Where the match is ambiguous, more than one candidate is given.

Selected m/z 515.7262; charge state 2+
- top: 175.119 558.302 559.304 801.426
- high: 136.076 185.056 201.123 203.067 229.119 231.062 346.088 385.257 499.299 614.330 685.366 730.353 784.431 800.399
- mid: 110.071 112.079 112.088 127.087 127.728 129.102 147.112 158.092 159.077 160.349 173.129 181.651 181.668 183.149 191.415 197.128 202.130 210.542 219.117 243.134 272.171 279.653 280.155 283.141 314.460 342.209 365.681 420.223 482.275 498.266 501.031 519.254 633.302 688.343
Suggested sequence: DDDADNPLR, almost certain, 99%
PTMs: none
Calculated monoisotopic mass: 1029.4363 Da
Precursor error: +1.5 ppm
Explained intensity: 32%
Source protein: Medium/long-chain-fatty-acid--CoA ligase FadD17 (fadD1, P72007)
Residues: 259-267
Protein's organism: Mycobacterium tuberculosis
Peak annotations: R-NH3 immonium (112.09); y1-NH3 (158.09); y1 (175.12); a2 (203.07); b2 (231.06); b3 (346.09); y3 (385.26); y4-NH3 (482.28); y4 (499.30); y5 (614.33); y6 (685.37); y7 (800.40)

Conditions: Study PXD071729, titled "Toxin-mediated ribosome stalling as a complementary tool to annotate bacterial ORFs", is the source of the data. The sample was obtained from Mycobacterium tuberculosis H37Rv. The enzyme used for digestion was trypsin. Measured on Orbitrap Eclipse.